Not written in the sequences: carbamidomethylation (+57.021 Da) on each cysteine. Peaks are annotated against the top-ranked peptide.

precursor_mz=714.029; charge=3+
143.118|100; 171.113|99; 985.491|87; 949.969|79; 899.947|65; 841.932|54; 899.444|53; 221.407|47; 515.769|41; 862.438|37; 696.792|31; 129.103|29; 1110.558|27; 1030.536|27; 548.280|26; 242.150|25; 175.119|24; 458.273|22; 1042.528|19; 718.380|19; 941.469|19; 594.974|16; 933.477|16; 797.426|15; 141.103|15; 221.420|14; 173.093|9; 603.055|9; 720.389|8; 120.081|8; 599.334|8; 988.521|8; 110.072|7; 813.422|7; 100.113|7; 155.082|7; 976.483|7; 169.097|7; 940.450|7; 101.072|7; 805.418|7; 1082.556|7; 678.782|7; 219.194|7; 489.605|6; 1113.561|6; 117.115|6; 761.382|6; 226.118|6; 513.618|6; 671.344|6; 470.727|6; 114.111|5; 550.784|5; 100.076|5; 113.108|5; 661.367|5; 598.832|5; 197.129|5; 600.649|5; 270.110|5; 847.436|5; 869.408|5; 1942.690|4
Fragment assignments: 101.072 is immonium Q; 141.103 is int(PA-CO); 143.118 is a2; 155.082 is int(PG); 169.097 is int(PA); 171.113 is b2; 173.093 is int(AT); 175.119 is y1; 197.129 is int(VP); 226.118 is int(PAG); 242.150 is b3; 515.769 is y11 2+; 548.280 is y5; 661.367 is y6; 718.380 is y7; 720.389 is y15 2+; 805.418 is y8; 813.422 is y17 2+; 841.932 is y18 2+; 862.438 is y9; 899.444 is y19 2+; 899.947 is y19 2+ M+1; 933.477 is y10; 949.969 is y20 2+; 976.483 is y21-H2O 2+; 985.491 is y21 2+; 1030.536 is y11; 1082.556 is a12; 1110.558 is b12
Best match: AVATDGGERPGVPAGSGLSASQR - 0.99
Modifications: none
Chemical formula: C87H146N30O33
Backbone bonds with an ion: 14 of 22
Source protein: Guided entry of tail-anchored proteins factor CAMLG (CAMLG, P49069)
Residues: 5-27
Neutral mass: 2139.065 Da

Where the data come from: organism=Homo sapiens. Ion dissociation was performed by HCD.